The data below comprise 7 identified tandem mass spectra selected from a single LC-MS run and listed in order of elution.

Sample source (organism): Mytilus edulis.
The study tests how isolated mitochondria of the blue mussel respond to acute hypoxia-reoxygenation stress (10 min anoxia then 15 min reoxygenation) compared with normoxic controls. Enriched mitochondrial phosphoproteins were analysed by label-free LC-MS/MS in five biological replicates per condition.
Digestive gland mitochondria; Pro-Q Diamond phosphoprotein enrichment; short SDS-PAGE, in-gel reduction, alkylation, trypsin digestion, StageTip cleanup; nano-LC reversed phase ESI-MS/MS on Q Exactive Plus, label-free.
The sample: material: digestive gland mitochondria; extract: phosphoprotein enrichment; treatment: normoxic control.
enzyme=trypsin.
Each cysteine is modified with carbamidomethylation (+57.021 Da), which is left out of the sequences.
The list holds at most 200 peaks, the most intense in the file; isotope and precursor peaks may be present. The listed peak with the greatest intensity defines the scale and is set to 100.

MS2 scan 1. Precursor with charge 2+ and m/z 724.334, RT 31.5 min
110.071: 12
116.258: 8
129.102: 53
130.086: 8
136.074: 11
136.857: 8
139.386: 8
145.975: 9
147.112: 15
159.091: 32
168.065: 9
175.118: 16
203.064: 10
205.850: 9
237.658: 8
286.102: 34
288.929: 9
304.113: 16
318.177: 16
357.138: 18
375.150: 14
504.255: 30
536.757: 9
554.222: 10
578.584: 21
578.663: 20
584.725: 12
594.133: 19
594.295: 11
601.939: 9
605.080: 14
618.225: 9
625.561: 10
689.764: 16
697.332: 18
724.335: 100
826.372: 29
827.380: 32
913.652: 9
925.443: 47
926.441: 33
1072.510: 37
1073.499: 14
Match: SDTAFVEQQHER as its M+1 isotope
Confidence: very strong
Labelled peaks: y1 at 175.12, y5 at 697.33, y6 at 826.37, y7 at 925.44, y8 at 1072.51, y8²⁺ at 536.76, b2 at 203.06, b3 at 304.11, b4 at 375.15, b3-H2O at 286.10, b4-H2O at 357.14, internal AFV at 318.18, Imm-H at 110.07, y6+i at 827.38, y7+i at 926.44

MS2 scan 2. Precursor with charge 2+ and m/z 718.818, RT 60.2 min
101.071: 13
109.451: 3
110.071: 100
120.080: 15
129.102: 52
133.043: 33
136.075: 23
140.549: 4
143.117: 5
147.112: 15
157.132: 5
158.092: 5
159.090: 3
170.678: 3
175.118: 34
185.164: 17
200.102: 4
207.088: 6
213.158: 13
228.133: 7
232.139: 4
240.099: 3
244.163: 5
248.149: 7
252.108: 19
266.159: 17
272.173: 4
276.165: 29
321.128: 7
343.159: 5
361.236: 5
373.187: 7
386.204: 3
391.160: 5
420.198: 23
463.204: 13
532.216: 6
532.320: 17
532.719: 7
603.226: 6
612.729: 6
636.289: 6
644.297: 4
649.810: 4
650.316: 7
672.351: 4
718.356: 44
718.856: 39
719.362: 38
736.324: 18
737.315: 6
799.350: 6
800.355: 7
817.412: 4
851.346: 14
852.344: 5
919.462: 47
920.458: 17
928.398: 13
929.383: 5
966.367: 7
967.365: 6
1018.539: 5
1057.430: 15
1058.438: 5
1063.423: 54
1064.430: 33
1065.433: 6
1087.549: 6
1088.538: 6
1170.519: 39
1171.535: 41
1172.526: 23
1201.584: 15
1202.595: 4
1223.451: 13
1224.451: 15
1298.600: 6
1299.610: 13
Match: IVCPDDCLCAGR as its M+1 isotope
Confidence: strong
Labelled peaks: y1 at 175.12, y2 at 232.14, y4 at 463.20, y6 at 736.32, y7 at 851.35, y8 at 966.37, y9 at 1063.42, y9²⁺ at 532.22, y10 at 1223.45, b2 at 213.16, b3 at 373.19, y1-NH3 at 158.09, y10-H2O²⁺ at 603.23, a2 at 185.16, Imm-C(cam) at 133.04, y9²⁺+i at 532.72, y7+i at 852.34, y8+i at 967.37, y9+i at 1064.43, y9+2i at 1065.43, y10+i at 1224.45

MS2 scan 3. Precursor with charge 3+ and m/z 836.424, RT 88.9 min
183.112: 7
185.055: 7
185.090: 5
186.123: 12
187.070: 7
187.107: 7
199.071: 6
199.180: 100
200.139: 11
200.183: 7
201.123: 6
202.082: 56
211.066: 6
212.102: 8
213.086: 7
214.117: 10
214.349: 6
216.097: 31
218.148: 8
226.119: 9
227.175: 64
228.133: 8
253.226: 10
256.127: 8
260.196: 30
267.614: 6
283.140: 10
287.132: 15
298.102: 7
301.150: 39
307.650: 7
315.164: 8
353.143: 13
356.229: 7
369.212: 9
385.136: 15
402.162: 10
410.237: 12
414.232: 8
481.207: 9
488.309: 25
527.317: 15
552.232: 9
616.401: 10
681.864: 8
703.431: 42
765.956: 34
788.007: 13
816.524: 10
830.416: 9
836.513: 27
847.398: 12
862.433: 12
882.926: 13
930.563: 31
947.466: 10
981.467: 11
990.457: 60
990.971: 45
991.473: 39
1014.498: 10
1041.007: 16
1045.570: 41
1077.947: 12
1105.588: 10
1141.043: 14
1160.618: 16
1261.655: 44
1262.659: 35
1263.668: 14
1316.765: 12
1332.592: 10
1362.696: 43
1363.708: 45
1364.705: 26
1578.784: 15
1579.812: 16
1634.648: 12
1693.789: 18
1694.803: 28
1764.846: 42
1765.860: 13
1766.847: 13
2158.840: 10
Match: LLSNVSQADSETTDDNLSKDILK as its M+1 isotope
Confidence: very strong
Labelled peaks: y2 at 260.20, y4 at 488.31, y5 at 616.40, y6 at 703.43, y7 at 816.52, y8 at 930.56, y9 at 1045.57, y10 at 1160.62, y11 at 1261.66, y12 at 1362.70, y12²⁺ at 681.86, y14 at 1578.78, y15 at 1693.79, y15²⁺ at 847.40, y16 at 1764.85, y16²⁺ at 882.93, y18²⁺ at 990.46, b2 at 227.18, b5 at 527.32, y18-H2O²⁺ at 981.47, b4-H2O at 410.24, a2 at 199.18, parent-NH3³⁺ at 830.42, internal LS-H2O at 183.11, internal NV-CO at 186.12, internal AD at 187.07, internal VS at 187.11, internal NL-CO at 200.14, internal LS at 201.12, internal SN at 202.08, internal NV at 214.12, internal SQ at 216.10, internal NL at 228.13, internal SNV-H2O at 283.14, internal SQA at 287.13, internal SNV at 301.15, internal LSN at 315.16, internal SQAD at 402.16, internal LSNV at 414.23, a2+i at 200.18, y11+i at 1262.66, y11+2i at 1263.67, y12+i at 1363.71, y12+2i at 1364.71, y15+i at 1694.80, y16+i at 1765.86

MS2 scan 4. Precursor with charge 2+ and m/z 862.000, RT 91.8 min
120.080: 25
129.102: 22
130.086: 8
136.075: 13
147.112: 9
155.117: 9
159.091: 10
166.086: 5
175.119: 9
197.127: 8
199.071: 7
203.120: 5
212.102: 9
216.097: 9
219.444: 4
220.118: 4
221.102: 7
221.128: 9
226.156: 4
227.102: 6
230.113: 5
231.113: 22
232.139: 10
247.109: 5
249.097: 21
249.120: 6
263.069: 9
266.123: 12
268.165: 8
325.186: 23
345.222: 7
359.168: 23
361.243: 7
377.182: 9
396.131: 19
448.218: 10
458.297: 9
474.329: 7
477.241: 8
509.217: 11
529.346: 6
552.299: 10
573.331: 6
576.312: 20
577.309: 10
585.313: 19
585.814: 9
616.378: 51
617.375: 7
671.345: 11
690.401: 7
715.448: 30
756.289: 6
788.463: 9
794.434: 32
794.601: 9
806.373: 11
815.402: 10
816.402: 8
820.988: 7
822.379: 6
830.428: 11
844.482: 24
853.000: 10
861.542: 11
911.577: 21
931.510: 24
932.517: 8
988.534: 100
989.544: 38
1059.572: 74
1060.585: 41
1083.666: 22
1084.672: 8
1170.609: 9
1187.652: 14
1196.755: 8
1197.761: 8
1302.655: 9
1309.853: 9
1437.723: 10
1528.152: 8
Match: QHM[Oxidation]LITAPVQILTLK as its M+1 isotope
Confidence: strong
Labelled peaks: y1 at 147.11, y3 at 361.24, y4 at 474.33, y8 at 911.58, y10 at 1083.67, y11 at 1196.76, y12 at 1309.85, b2 at 266.12, b14²⁺ at 788.46, y1-H2O at 129.10, y1-NH3 at 130.09, b2-NH3 at 249.10, b3-NH3 at 396.13, b4-NH3 at 509.22, parent-NH3²⁺ at 853.00, y10+i at 1084.67, y11+i at 1197.76

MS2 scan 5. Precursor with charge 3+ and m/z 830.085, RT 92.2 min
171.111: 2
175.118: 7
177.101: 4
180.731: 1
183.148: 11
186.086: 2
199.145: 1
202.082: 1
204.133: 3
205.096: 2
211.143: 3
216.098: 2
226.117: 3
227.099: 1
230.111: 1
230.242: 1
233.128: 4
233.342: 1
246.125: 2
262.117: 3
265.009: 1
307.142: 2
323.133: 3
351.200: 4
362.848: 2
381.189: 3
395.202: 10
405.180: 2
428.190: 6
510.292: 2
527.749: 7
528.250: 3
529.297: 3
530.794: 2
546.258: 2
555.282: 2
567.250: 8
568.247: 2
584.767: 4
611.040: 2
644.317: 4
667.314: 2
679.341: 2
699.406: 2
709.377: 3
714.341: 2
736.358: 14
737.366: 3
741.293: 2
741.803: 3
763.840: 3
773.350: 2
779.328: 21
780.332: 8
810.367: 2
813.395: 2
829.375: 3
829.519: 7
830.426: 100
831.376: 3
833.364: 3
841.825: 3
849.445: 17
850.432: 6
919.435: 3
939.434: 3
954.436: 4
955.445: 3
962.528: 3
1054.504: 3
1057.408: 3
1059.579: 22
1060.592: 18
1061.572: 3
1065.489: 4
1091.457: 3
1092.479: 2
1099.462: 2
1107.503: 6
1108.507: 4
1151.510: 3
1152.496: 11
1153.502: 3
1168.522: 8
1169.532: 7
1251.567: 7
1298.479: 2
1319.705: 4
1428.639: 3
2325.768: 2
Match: NPQYQSHVVDPYPIIGEQAFGK as its M+1 isotope
Confidence: strong
Labelled peaks: y2 at 204.13, y3 at 351.20, y6 at 679.34, y7 at 736.36, y8 at 849.45, y9 at 962.53, y10 at 1059.58, y12 at 1319.71, b7²⁺ at 428.19, b8 at 954.44, b10 at 1168.52, b10²⁺ at 584.77, b12 at 1428.64, b3-NH3 at 323.13, b10-NH3 at 1151.51, internal PIIGE at 510.29, y7+i at 737.37, b8+i at 955.45, y10+i at 1060.59, b10+i at 1169.53

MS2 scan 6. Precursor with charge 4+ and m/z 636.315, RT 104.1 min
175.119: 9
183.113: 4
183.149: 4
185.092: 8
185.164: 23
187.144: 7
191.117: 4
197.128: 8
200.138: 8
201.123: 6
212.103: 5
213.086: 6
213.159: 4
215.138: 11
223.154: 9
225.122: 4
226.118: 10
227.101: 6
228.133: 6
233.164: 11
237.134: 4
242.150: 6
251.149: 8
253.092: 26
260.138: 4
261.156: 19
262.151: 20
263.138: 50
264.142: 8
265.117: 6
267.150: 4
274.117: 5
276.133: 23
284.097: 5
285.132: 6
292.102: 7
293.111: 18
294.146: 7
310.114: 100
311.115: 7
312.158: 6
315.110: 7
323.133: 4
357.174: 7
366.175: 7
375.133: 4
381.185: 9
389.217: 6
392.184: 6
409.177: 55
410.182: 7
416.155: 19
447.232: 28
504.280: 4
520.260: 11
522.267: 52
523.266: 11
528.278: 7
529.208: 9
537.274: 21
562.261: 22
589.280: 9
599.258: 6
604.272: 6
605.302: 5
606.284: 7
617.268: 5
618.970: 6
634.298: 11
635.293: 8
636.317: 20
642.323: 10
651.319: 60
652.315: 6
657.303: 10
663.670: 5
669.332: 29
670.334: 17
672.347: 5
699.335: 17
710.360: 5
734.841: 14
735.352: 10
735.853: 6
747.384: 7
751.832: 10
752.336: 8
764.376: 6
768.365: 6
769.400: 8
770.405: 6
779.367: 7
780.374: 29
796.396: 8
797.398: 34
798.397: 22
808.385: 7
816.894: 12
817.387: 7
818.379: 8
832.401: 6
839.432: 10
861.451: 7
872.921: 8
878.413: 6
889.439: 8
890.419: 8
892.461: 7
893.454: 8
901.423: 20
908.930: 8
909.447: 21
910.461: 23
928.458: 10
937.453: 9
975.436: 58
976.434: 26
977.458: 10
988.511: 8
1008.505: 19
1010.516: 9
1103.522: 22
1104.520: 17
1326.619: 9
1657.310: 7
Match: DGHVIFQLYDHIKPGCVDWNK as its M+1 isotope
Confidence: very strong
Labelled peaks: y2 at 261.16, y3 at 447.23, y4 at 562.26, y8 at 975.44, y9 at 1103.52, y12²⁺ at 734.84, y14²⁺ at 872.92, b3 at 310.11, b4 at 409.18, b5 at 522.27, b6 at 669.33, b7 at 797.40, b8 at 910.46, b9²⁺ at 537.27, y15-NH3²⁺ at 928.46, b3-H2O at 292.10, b6-H2O at 651.32, b7-H2O at 779.37, b7-NH3 at 780.37, b8-H2O at 892.46, b8-NH3 at 893.45, b9-H2O²⁺ at 528.28, a4 at 381.19, a7 at 769.40, internal VI-CO at 185.16, internal VI at 213.16, internal HI-CO at 223.15, internal HV at 237.13, internal QL at 242.15, internal HI at 251.15, internal DH at 253.09, internal FQ at 276.13, internal PGC at 315.11, internal DHI at 366.18, internal CVD at 375.13, internal IFQ at 389.22, internal YDH at 416.16, internal PGCVD at 529.21, b3+i at 311.12, b4+i at 410.18, b5+i at 523.27, b6+i at 670.33, a7+i at 770.41, b7+i at 798.40, y8+i at 976.43, y9+i at 1104.52

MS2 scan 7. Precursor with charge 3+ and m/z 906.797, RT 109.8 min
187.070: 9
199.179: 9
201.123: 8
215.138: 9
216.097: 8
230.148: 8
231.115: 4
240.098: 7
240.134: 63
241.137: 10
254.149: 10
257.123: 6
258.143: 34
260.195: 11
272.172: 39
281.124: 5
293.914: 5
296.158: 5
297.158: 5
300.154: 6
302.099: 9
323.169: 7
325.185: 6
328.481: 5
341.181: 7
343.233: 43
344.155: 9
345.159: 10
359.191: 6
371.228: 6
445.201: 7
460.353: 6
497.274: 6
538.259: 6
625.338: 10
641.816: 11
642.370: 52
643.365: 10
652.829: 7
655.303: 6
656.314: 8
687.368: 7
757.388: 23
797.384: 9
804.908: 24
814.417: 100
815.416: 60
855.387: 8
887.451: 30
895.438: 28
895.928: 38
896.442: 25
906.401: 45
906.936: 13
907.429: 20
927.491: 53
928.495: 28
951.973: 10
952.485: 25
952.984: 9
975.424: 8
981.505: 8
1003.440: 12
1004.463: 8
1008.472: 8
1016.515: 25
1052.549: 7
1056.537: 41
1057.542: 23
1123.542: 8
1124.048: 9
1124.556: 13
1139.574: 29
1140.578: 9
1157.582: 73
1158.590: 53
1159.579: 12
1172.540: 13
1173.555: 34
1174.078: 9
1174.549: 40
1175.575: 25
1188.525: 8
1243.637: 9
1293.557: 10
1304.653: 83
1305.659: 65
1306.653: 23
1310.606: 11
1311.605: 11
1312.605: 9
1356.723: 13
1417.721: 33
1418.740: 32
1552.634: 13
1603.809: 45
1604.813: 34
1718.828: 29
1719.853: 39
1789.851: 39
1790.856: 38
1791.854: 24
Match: LSGITSQQIADGEIFTEIGDQNKPR as its M+1 isotope
Confidence: very strong
Labelled peaks: y2 at 272.17, y5 at 642.37, y6 at 757.39, y7 at 814.42, y8 at 927.49, y9 at 1056.54, y10 at 1157.58, y11 at 1304.65, y11²⁺ at 652.83, y12 at 1417.72, y14 at 1603.81, y15 at 1718.83, y16 at 1789.85, y16²⁺ at 895.44, y17²⁺ at 951.97, y20²⁺ at 1123.54, y21²⁺ at 1174.08, b2 at 201.12, b3 at 258.14, b4 at 371.23, b7 at 687.37, y4-NH3 at 497.27, y5-NH3 at 625.34, y7-NH3 at 797.38, y10-H2O at 1139.57, b3-H2O at 240.13, a3 at 230.15, a4 at 343.23, internal AD at 187.07, internal IT at 215.14, internal SQ at 216.10, internal QQ at 257.12, internal IAD at 300.15, internal DGE at 302.10, internal SQQ at 344.16, internal SGIT at 359.19, internal TSQQ at 445.20, b3-H2O+i at 241.14, y7+i at 815.42, y8+i at 928.50, y9+i at 1057.54, y20²⁺+i at 1124.05, y20²⁺+2i at 1124.56, y10-H2O+i at 1140.58, y10+i at 1158.59, y11+i at 1305.66, y11+2i at 1306.65, y14+i at 1604.81, y16+i at 1790.86, y16+2i at 1791.85